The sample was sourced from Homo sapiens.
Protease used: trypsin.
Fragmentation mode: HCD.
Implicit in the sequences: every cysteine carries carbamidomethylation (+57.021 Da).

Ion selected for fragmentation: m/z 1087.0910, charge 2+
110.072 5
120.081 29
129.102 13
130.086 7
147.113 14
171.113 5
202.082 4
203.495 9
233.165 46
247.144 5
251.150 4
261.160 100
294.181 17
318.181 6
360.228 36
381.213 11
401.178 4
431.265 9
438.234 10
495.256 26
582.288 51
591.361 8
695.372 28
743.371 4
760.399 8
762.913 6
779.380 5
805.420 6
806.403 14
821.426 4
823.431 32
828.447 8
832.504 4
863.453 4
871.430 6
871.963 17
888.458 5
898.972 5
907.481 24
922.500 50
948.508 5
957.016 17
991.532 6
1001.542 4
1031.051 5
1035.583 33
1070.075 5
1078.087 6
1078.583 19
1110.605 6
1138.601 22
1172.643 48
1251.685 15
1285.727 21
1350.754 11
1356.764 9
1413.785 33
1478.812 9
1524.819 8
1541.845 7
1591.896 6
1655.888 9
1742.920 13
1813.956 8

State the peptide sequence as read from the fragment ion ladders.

With a charge of 2+, the precursor at m/z 1087.0910 amounts to 2172.167 Da as a neutral molecule.

The y ions, taken from the C-terminus, build up from water plus a proton (19.018):
y1 147.113: +128.095 = K
y2 294.181: +147.068 = F
y3 381.213: +87.032 = S
y4 438.234: +57.021 = G
y5 495.256: +57.022 = G
y6 582.288: +87.032 = S
y7 695.372: +113.084 = L/I
y8 823.431: +128.059 = Q
y9 922.500: +99.069 = V
y10 1035.583: +113.083 = L/I
y11 1172.643: +137.060 = H
y12 1285.727: +113.084 = L/I
y13 1356.764: +71.037 = A
y14 1413.785: +57.021 = G
y15 1541.845: +128.060 = Q
y16 1655.888: +114.043 = N
y17 1742.920: +87.032 = S
y18 1813.956: +71.036 = A
From the end of the y ladder to the whole peptide (MH+): 359.22 = a gap, left open

The b ions, taken from the N-terminus, build up from a proton (1.007):
b2 261.160: +260.153 = tentatively F + L/I, order unknown
b3 360.228: +99.068 = V
b4 431.265: +71.037 = A
b? 760.399: +329.134 = a gap, left open
b? 888.458: +128.059 = tentatively Q, or A + G, order unknown
b? 1001.542: +113.084 = L/I
b? 1138.601: +137.059 = H
b? 1251.685: +113.084 = L/I
b? 1350.754: +99.069 = V
b? 1478.812: +128.058 = Q
b? 1591.896: +113.084 = L/I

Partial sequence: {260.153}VASNQGALHLVQLSGGSFK. L is written for L/I.

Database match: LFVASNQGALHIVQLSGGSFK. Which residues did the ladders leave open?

- LF: calculated 260.152, observed 260.153
Peptide mass: 2172.169 Da (calculated).

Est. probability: 99%
Annotation: 147.113 -> y1, 294.181 -> y2, 381.213 -> y3, 438.234 -> y4, 495.256 -> y5, 582.288 -> y6, 695.372 -> y7, 823.431 -> y8, 922.500 -> y9, 1035.583 -> y10, 1172.643 -> y11, 1285.727 -> y12, 1356.764 -> y13, 1413.785 -> y14, 1541.845 -> y15, 1655.888 -> y16, 828.447 -> y16 2+, 1742.920 -> y17, 871.963 -> y17 2+, 1813.956 -> y18, 907.481 -> y18 2+, 957.016 -> y19 2+, 261.160 -> b2, 360.228 -> b3, 431.265 -> b4, 760.399 -> b7, 888.458 -> b9, 1001.542 -> b10, 1138.601 -> b11, 1251.685 -> b12, 1350.754 -> b13, 1478.812 -> b14, 1591.896 -> b15, 129.102 -> y1-H2O, 130.086 -> y1-NH3, 805.420 -> y8-H2O, 806.403 -> y8-NH3, 1524.819 -> y15-NH3, 762.913 -> y15-NH3 2+, 863.453 -> y17-NH3 2+, 898.972 -> y18-NH3 2+, 948.508 -> y19-NH3 2+, 743.371 -> b7-NH3, 871.430 -> b9-NH3, 233.165 -> a2, 1110.605 -> a11, 1078.087 -> precursor-H2O 2+, 1078.583 -> precursor-NH3 2+, 171.113 -> internal VA, 202.082 -> internal SN, 247.144 -> internal FV, 251.150 -> internal LH, 318.181 -> internal FVA, 401.178 -> internal ASNQ, 110.072 -> H immonium, 120.081 -> F immonium